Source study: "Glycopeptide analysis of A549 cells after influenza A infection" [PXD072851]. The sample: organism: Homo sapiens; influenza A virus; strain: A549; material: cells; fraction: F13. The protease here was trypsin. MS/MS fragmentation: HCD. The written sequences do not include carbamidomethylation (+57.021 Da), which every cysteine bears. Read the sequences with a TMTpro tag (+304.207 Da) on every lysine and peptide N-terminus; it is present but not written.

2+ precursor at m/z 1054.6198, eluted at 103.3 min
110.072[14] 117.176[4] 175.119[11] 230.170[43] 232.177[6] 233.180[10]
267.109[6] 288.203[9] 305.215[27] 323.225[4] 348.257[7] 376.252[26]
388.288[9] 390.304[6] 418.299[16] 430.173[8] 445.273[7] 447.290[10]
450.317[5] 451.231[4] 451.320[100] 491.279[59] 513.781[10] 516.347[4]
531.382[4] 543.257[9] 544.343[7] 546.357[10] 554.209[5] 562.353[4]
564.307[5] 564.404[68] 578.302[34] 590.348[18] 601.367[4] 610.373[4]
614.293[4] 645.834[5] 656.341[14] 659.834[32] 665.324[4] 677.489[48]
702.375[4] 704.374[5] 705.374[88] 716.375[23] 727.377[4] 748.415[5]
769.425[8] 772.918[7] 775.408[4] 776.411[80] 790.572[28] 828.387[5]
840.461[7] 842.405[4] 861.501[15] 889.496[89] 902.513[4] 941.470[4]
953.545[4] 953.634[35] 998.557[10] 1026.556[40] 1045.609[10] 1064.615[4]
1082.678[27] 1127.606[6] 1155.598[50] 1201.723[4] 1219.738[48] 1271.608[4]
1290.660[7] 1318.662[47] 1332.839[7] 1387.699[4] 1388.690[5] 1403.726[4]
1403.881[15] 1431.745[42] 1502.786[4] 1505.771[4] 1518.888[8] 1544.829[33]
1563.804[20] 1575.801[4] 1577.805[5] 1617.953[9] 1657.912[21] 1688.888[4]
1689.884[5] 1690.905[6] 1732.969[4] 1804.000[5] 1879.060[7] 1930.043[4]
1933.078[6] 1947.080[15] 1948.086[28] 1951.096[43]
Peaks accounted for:
451.320: y1+
564.404: y2+
677.489: y3+
790.572: y4+
953.634: y5+
1082.678: y6+
1219.738: y7+
610.373: y7++
1518.888: y10+
1617.953: y11+
1732.969: y12+
376.252: b1+
491.279: b2+
590.348: b3+
705.374: b4+
776.411: b5+
889.496: b6+
1026.556: b7+
513.781: b7++
1155.598: b8+
578.302: b8++
1318.662: b9+
659.834: b9++
1431.745: b10+
716.375: b10++
1544.829: b11+
772.918: b11++
1657.912: b12+
1201.723: y7-H2O+
601.367: y7-H2O++
348.257: a1+
562.353: a3+
748.415: a5+
861.501: a6+
998.557: a7+
1127.606: a8+
1290.660: a9+
1045.609: parent-H2O++
267.109: internal HE
430.173: internal HEY
451.231: internal AIHE
543.257: internal IHEY
110.072: imm. H
305.215: intact tag
Ranking:
#1 ADVDAIHEYLLLK | almost certain
Modified residues: only the fixed ones | Chemical formula: C85[13C]14H160N18[15N]4O27 | Calculated monoisotopic mass: 2107.2174 Da | Mass error: +3.6 ppm | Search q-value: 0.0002 | Protein's organism: Homo sapiens | Measured neutral mass: 2107.225 Da | Order not shown by the fragments: none